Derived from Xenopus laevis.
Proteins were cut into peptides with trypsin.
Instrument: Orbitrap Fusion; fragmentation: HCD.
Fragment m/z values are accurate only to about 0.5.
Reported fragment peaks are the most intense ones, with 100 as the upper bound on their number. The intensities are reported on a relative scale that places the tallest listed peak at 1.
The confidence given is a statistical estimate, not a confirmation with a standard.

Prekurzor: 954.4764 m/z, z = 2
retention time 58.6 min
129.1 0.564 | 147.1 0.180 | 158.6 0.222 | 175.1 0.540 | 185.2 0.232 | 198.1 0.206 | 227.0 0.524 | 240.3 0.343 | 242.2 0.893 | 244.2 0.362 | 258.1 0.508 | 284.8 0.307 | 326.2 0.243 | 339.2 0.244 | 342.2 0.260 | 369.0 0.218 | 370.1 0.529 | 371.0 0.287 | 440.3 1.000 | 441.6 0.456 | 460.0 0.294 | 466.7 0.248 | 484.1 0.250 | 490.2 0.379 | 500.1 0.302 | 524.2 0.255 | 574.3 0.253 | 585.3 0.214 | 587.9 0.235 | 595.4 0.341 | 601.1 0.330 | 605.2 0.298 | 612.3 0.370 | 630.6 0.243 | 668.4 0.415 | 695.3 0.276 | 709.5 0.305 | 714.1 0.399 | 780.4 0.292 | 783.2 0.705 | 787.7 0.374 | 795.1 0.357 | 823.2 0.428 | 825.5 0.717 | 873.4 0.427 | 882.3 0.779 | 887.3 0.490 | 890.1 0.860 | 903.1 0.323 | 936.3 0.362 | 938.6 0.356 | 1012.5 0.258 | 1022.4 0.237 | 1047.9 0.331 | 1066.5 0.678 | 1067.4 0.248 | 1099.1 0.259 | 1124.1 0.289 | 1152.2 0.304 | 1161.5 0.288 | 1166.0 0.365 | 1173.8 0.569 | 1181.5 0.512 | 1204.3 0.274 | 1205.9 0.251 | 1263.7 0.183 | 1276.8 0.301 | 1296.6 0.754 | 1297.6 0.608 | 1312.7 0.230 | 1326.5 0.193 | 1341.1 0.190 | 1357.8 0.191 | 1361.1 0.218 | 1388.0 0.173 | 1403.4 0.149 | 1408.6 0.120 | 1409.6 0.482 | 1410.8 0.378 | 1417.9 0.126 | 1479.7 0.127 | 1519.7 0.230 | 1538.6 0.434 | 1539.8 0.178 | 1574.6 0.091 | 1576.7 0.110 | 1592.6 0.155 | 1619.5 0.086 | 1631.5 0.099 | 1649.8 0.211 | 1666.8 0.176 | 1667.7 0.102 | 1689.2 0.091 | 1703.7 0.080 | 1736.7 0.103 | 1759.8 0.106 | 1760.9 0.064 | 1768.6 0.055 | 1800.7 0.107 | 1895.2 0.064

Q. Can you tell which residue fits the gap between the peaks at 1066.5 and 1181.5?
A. The gap equals 115.0 and corresponds to aspartate (D), which has a residue mass of 115.0.

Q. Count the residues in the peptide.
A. It contains 16 residues.

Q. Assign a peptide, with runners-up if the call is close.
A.
1) LQQELDDIAVDLDHQR | 99%

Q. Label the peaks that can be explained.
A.
- 175.1: y1
- 440.3: y3
- 668.4: y5
- 783.2: y6
- 882.3: y7
- 1066.5: y9
- 1181.5: y10
- 1296.6: y11
- 1409.6: y12
- 1538.6: y13
- 1666.8: y14
- 242.2: b2
- 370.1: b3
- 612.3: b5
- 1649.8: y14-NH3
- 342.2: a3
- 1067.4: y9 M+1
- 1297.6: y11 M+1
- 1410.8: y12 M+1
- 1539.8: y13 M+1
- 1667.7: y14 M+1

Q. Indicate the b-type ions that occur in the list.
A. b2, b3 and b5.

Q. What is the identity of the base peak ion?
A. m/z 440.3 is y3: the last 3 residues (HQR), charge 1+.